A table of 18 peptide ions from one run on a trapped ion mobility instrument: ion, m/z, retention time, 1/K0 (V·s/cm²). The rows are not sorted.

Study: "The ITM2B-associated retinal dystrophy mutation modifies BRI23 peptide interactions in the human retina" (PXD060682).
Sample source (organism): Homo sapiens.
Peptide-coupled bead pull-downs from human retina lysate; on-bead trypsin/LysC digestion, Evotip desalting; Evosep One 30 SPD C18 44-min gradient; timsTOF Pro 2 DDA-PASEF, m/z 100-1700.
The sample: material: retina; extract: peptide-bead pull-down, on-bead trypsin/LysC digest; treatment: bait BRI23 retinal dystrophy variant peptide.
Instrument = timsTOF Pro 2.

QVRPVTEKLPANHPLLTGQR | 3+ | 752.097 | 16.9 min | 0.977
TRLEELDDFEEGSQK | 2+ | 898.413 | 23.5 min | 1.103
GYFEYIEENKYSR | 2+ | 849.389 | 27.0 min | 1.106
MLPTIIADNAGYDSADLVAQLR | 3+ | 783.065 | 41.7 min | 1.052
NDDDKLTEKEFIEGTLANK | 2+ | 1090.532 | 28.0 min | 1.222
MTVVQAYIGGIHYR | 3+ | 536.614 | 33.4 min | 0.866
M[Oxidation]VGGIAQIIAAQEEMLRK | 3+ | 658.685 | 41.2 min | 0.901
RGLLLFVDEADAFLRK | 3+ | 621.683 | 41.8 min | 0.914
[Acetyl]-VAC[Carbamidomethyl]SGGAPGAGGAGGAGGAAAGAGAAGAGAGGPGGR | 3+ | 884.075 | 20.2 min | 1.135
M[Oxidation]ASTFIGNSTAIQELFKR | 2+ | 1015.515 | 38.5 min | 1.238
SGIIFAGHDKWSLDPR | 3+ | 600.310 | 30.1 min | 0.892
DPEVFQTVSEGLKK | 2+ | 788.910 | 28.7 min | 1.098
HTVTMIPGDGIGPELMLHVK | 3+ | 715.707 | 35.5 min | 0.996
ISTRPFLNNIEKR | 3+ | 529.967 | 20.4 min | 0.847
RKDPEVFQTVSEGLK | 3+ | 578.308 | 22.0 min | 0.908
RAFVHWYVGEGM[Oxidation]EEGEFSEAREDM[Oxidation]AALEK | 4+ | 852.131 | 35.0 min | 1.088
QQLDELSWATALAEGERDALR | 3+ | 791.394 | 41.7 min | 1.059
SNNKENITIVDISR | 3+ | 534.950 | 21.8 min | 0.834